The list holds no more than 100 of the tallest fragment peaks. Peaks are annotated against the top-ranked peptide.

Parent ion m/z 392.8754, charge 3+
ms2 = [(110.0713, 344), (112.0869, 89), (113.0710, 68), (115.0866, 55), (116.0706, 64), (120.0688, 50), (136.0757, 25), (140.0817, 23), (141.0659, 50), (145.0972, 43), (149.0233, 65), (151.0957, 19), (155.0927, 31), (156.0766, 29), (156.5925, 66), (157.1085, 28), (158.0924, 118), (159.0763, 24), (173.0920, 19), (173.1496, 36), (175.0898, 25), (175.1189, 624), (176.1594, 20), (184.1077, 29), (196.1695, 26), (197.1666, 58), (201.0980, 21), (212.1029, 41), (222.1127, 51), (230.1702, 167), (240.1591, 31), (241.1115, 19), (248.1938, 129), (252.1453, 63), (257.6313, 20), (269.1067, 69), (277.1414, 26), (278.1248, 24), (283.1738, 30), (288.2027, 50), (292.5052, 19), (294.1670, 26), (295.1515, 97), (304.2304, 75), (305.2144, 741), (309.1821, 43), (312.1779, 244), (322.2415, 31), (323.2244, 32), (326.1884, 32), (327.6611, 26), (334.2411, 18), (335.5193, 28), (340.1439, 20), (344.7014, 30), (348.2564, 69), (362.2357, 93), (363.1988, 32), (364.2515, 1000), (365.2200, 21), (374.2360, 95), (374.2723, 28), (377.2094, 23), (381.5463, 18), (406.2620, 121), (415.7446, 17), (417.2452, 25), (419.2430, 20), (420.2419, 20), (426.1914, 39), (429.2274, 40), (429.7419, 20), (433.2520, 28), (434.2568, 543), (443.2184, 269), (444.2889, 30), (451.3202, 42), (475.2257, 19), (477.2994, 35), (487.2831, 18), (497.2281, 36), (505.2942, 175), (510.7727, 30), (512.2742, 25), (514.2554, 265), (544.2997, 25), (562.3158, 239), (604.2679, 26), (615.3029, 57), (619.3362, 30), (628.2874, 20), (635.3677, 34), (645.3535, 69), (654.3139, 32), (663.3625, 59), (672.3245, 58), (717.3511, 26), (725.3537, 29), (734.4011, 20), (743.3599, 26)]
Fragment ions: y1 +R = 175.1189, y2 +H = 312.1779, y2^2 = 156.5925, y3 +M = 443.2184, y3^2 = 222.1127, y4 +A = 514.2554, y4^2 = 257.6313, y5 +T = 615.3029, y6 +G = 672.3245, y7 +A = 743.3599, b1 +[TMTpro]-E = 434.2568, b2 +A = 505.2942, b3 +G = 562.3158, b4 +T = 663.3625, b5 +A = 734.4011, y1-H2O = 157.1085, y1-NH3 = 158.0924, y2-H2O = 294.1670, y2-NH3 = 295.1515, y3-NH3 = 426.1914, y4-NH3 = 497.2281, y6-H2O = 654.3139, y6-H2O^2 = 327.6611, y7-H2O = 725.3537, b2-H2O = 487.2831, b3-H2O = 544.2997, b4-H2O = 645.3535, a1 = 406.2620, a2 = 477.2994, a4 = 635.3677, int GT-H2O = 141.0659, int TA-CO = 145.0972, int GT = 159.0763, int TA = 173.0920, int MH-CO = 241.1115, int MH = 269.1067, int AMH = 340.1439, Imm-H = 110.0713, Imm-R-NH3 = 112.0869, cleaved tag = 305.2144
Peptide: [TMTpro]-EAGTAMHR
Conf.: high
Runners-up: none
Mods: a TMTpro tag on the N-terminus; Explained intensity: 60%; Cleavages seen: 7 of 7; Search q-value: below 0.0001; Organism: Homo sapiens; Neutral mass: 1175.604 Da

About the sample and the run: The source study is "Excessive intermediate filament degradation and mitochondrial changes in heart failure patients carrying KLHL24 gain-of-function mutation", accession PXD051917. The analysed material came from Homo sapiens. Proteins were digested with trypsin. Instrument: Orbitrap Exploris 480 (fragmentation by HCD).